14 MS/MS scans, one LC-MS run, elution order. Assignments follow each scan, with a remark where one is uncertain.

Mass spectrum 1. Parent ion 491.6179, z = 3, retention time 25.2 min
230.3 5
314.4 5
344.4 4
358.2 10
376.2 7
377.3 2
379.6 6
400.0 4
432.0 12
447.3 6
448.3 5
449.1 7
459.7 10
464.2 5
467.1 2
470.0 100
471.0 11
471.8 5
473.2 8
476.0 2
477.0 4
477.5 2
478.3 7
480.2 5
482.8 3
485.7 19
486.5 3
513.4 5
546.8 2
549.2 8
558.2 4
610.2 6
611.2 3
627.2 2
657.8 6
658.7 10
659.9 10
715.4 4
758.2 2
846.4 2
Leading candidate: (tmt)-RTVEMHNK(tmt) (prob. 0.85)
Mass error: -1.1 ppm
From protein: Hexokinase-1 (Hk1, P17710)
Species: Mus musculus
Annotated peaks:
376.2 → y1
377.3 → y1 isotope
473.2 → y2-17
485.7 → prec-18^3
715.4 → b4
846.4 → b5

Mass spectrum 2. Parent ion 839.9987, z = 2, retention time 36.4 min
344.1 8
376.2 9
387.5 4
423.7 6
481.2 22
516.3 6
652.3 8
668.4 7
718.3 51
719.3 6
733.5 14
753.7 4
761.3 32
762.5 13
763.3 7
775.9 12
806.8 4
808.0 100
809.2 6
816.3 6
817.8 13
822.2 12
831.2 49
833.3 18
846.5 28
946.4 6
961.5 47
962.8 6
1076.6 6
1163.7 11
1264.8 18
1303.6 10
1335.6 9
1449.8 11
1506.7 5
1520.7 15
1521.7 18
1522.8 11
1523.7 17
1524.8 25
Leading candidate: (tmt)-NATSDDIK(tmt)K(tmt) (prob. 0.99)
Mass error: -2.5 ppm
From protein: DnaJ homolog subfamily C member 5 (Dnajc5, P60904)
Species: Mus musculus
Annotated peaks:
344.1 → b1
376.2 → y1
481.2 → y4^2
516.3 → b3
652.3 → b8^2
668.4 → y8^2
718.3 → b5
719.3 → b5 isotope
733.5 → y2
816.3 → b6-17
831.2 → prec-18^2
833.3 → b6
846.5 → y3
946.4 → b7
961.5 → y4
1076.6 → y5
1163.7 → y6
1264.8 → y7
1303.6 → b8
1335.6 → y8

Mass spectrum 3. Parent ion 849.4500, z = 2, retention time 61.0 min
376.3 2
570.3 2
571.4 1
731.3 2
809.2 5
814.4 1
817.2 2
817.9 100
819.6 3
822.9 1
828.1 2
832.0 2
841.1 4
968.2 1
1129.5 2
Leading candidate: (tmt)-INGM(ox)SMETVNK(tmt) (prob. 0.35) or (tmt)-INGMSM(ox)ETVNK(tmt) (prob. 0.25)
The site of the modification is ambiguous.
Annotated peaks, taking the likeliest candidate:
376.3 → y1
731.3 → b5-17
819.6 → y5

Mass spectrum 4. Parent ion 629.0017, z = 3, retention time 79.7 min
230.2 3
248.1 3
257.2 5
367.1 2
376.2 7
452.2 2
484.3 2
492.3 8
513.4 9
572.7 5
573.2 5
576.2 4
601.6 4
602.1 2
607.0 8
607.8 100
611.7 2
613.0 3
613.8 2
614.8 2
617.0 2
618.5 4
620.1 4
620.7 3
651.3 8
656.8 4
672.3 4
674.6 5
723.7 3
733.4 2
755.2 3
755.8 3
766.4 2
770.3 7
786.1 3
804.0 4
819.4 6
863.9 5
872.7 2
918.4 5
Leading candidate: (tmt)-EVDVFVSM(ox)GYHK(tmt) (prob. 0.99)
Mass error: -1.3 ppm
From protein: Hyaluronan and proteoglycan link protein 1 (Hapln1, Q9QUP5)
Species: Mus musculus
Annotated peaks:
367.1 → y4^2
376.2 → y1
484.3 → y6^2
513.4 → y2
573.2 → b3
607.8 → y8^2
656.8 → y9^2
672.3 → b4
733.4 → y4
819.4 → b5
918.4 → b6

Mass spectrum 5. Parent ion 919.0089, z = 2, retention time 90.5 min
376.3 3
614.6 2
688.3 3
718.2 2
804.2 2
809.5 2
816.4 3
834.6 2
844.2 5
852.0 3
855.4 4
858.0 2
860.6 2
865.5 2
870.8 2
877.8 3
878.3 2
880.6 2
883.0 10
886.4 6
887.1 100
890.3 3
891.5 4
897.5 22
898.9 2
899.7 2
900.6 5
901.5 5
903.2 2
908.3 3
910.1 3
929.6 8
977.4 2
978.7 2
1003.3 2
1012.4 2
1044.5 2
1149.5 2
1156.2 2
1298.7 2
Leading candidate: (tmt)-DSTM(ox)LDLQAQLK(tmt) (prob. 0.90)
Mass error: -2.0 ppm
From protein: ERC protein 2 (Erc2, Q6PH08)
Species: Mus musculus
Annotated peaks:
376.3 → y1
688.3 → y4
816.4 → y5
890.3 → b6-18
908.3 → b6
910.1 → prec-18^2
929.6 → y6
1044.5 → y7
1149.5 → b8

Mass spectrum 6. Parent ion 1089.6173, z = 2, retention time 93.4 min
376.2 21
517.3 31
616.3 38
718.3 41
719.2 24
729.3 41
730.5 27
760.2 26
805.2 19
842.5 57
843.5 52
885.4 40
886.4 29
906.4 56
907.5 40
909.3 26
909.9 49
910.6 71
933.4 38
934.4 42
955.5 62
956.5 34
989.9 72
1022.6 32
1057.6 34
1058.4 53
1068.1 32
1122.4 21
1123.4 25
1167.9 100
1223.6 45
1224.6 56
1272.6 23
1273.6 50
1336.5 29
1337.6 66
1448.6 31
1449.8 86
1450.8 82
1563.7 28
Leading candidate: (tmt)-GTEVIIITTDTSPSGTK(tmt) (prob. 0.99)
Mass error: +0.2 ppm
From protein: Ankyrin repeat domain 34A (Ankrd34a, B2RW11)
Species: Mus musculus
Annotated peaks:
376.2 → y1
517.3 → b3
616.3 → b4
718.3 → y5
719.2 → y5 isotope
729.3 → b5
805.2 → y6
842.5 → b6
906.4 → y7
907.5 → y7 isotope
955.5 → b7
956.5 → b7 isotope
1122.4 → y9
1223.6 → y10
1272.6 → b10
1336.5 → y11
1449.8 → y12
1450.8 → y12 isotope

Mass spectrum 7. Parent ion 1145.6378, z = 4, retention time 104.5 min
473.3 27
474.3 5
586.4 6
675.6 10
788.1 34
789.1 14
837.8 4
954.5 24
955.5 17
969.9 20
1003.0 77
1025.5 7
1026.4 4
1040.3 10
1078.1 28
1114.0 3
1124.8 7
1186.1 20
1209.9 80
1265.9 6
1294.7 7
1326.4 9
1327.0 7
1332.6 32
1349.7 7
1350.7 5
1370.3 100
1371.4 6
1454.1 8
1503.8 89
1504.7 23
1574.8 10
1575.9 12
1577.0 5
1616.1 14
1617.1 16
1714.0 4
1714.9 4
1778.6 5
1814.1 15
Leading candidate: (tmt)-DREAK(tmt)PVPQEQQTLPSVSAEQEVPQPVQAPASLLPK(tmt) (prob. 0.90)
Mass error: -1.0 ppm
From protein: Uncharacterized protein C1orf198 homolog (Q8C3W1)
Species: Mus musculus
Annotated peaks:
473.3 → y2
474.3 → y2 isotope
586.4 → y3
675.6 → y11^2
788.1 → y13^2
837.8 → y14^2
954.5 → y7
955.5 → y7 isotope
1003.0 → b23^3
1025.5 → y8
1026.4 → y8 isotope
1040.3 → b14^2 or b5-18
1349.7 → y11
1350.7 → y11 isotope
1454.1 → b22^2
1503.8 → b23^2
1574.8 → y13
1575.9 → y13 isotope
1616.1 → b25^2
1714.0 → b27^2

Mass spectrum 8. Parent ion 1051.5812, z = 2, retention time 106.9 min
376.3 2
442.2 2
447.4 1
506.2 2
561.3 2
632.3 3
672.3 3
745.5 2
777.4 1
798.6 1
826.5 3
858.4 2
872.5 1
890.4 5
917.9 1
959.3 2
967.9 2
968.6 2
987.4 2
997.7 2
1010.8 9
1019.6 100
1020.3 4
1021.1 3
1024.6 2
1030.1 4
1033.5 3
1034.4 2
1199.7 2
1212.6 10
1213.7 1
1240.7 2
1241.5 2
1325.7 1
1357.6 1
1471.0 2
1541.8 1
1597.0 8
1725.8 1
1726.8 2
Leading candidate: (tmt)-M(ox)EPSSLPQEIIANAK(tmt) (prob. 0.99)
Mass error: -0.8 ppm
From protein: Voltage-dependent R-type calcium channel subunit alpha-1E (Cacna1e, Q61290)
Species: Mus musculus
Annotated peaks:
376.3 → y1
506.2 → b2
561.3 → y3
632.3 → y4
672.3 → b4-18
745.5 → y5
890.4 → b6
1212.6 → y9
1213.7 → y9 isotope
1357.6 → b10
1471.0 → b11
1541.8 → b12
1597.0 → y13
1726.8 → b14

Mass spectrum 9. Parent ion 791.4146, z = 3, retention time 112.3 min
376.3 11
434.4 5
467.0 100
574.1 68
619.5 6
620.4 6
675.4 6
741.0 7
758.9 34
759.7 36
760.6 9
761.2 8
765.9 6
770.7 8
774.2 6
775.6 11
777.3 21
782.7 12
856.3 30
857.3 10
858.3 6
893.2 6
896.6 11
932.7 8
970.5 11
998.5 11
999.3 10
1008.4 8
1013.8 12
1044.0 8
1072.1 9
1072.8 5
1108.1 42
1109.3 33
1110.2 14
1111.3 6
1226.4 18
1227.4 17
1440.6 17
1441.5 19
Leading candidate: (tmt)-GFFC(cam)DAALDVDGETLRK(tmt) (prob. 0.99)
Mass error: -1.2 ppm
From protein: Intercellular adhesion molecule 5 (Icam5, Q60625)
Species: Mus musculus
Annotated peaks:
376.3 → y1
434.4 → b2
467.0 → y6^2
574.1 → y8^2
758.9 → y12^2
856.3 → b5
857.3 → b5 isotope
896.6 → y14^2
932.7 → y6
998.5 → b7
1044.0 → y16^2
1226.4 → b9
1227.4 → b9 isotope
1440.6 → b11
1441.5 → b11 isotope

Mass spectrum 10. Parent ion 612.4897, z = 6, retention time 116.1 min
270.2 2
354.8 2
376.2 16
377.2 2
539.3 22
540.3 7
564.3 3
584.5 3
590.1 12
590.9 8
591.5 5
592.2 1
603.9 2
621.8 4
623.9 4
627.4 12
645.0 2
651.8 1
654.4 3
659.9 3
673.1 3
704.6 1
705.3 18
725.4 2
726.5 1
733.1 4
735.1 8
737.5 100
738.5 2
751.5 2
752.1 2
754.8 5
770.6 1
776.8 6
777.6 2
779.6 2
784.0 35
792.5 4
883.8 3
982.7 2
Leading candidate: (tmt)-LRPEVLQDLREHTEFTDHELQEWYK(tmt) (prob. 0.90)
Mass error: -1.3 ppm
From protein: Hippocalcin-like protein 1 (Hpcal1, P62748)
Species: Mus musculus
Annotated peaks:
270.2 → y2^2
376.2 → y1
377.2 → y1 isotope
539.3 → y2
540.3 → y2 isotope
590.9 → b8^2
735.1 → y15-18^3

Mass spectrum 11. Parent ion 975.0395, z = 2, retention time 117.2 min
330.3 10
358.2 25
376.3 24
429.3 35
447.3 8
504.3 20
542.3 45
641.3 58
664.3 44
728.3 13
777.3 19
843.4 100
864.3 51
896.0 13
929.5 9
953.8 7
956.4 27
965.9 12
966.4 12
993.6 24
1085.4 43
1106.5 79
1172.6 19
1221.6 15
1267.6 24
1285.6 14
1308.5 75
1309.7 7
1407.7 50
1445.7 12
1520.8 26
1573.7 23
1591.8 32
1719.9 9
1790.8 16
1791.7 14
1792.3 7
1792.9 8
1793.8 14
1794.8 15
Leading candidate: (tmt)-QALVSDLESIC(cam)GAK(tmt) (prob. 0.99)
Mass error: -3.1 ppm
From protein: Tripartite motif-containing protein 3 (Trim3, Q9R1R2)
Species: Mus musculus
Annotated peaks:
330.3 → a1
358.2 → b1
376.3 → y1
429.3 → b2
447.3 → y2
504.3 → y3
542.3 → b3
641.3 → b4
664.3 → y4
728.3 → b5
777.3 → y5
843.4 → b6
864.3 → y6
956.4 → b7
965.9 → prec-18^2
993.6 → y7
1085.4 → b8
1106.5 → y8
1172.6 → b9
1221.6 → y9
1267.6 → b10-18
1285.6 → b10
1308.5 → y10
1309.7 → y10 isotope
1407.7 → y11
1445.7 → b11
1520.8 → y12
1573.7 → b13
1591.8 → y13

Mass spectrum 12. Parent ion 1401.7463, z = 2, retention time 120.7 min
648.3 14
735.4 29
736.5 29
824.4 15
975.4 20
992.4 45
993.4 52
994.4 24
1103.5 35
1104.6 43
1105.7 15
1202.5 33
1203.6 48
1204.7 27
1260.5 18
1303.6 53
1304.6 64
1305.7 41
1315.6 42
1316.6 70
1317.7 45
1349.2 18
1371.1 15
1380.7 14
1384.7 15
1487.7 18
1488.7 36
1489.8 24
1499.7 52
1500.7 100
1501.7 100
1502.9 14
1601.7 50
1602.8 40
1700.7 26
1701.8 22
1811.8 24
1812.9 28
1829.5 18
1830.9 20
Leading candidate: (tmt)-LFGTSPAAEVTPSPPEPAPALEAPAR (prob. 0.90)
Mass error: -0.8 ppm
From protein: Rab-like protein 6 (Rabl6, Q5U3K5)
Species: Mus musculus
Annotated peaks:
648.3 → b4
735.4 → b5
824.4 → y8
975.4 → y10-17
992.4 → y10
1103.5 → b9
1202.5 → b10
1303.6 → b11
1315.6 → y13
1487.7 → b13
1499.7 → y15
1811.8 → y18-17
1812.9 → y18-17 isotope

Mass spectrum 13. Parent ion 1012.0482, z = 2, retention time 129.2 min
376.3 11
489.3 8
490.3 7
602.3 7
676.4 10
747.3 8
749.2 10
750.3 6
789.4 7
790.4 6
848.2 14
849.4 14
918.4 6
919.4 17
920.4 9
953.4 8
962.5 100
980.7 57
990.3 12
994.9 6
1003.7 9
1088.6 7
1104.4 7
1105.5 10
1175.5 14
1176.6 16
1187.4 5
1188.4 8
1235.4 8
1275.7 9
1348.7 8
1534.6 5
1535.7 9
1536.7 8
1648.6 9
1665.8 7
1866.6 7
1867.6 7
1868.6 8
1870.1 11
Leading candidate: (tmt)-EENFVASVELWNK(tmt) (prob. 0.99)
Mass error: -0.5 ppm
From protein: MAP kinase-activating death domain protein (Madd, Q80U28)
Species: Mus musculus
Annotated peaks:
376.3 → y1
602.3 → b3
676.4 → y3
749.2 → b4
750.3 → b4 isotope
789.4 → y4
848.2 → b5
918.4 → y5
919.4 → b6
920.4 → b6 isotope
1088.6 → b8-17
1104.4 → y7
1105.5 → b8
1175.5 → y8
1535.7 → y11
1536.7 → y11 isotope

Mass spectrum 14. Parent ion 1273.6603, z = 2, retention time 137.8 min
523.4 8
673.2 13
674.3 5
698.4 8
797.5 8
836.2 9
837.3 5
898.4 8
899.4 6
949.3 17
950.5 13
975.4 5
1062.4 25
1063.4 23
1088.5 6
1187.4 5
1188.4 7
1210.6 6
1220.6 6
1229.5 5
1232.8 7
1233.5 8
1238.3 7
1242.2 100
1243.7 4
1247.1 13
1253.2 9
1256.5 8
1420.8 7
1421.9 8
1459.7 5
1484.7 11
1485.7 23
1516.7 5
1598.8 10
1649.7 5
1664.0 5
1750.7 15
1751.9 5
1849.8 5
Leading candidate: (tmt)-NPEQVSFNTIVIESVVEC(cam)PR (prob. 0.90)
Mass error: +0.4 ppm
From protein: Teneurin-3 (Tenm3, Q9WTS6)
Species: Mus musculus
Annotated peaks:
698.4 → b4
797.5 → b5
975.4 → y8
1088.5 → y9
1229.5 → b9-17

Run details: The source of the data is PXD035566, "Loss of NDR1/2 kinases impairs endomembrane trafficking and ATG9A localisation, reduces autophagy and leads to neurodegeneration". The sample was sourced from Mus musculus. Sample conditions: strain: C57BL/6J background; material: hippocampus; time: postnatal day 20; extract: total proteome (phospho-enrichment flow-through), high-pH reversed-phase fraction; tmt mix: 5 control and 5 Ndr1/2 double knockout hippocampi; fraction: high-pH fraction 4. Digestion: trypsin. MS instrument: Orbitrap Eclipse | fragmentation: CID. The fragment scans are low resolution (about ±0.5 m/z).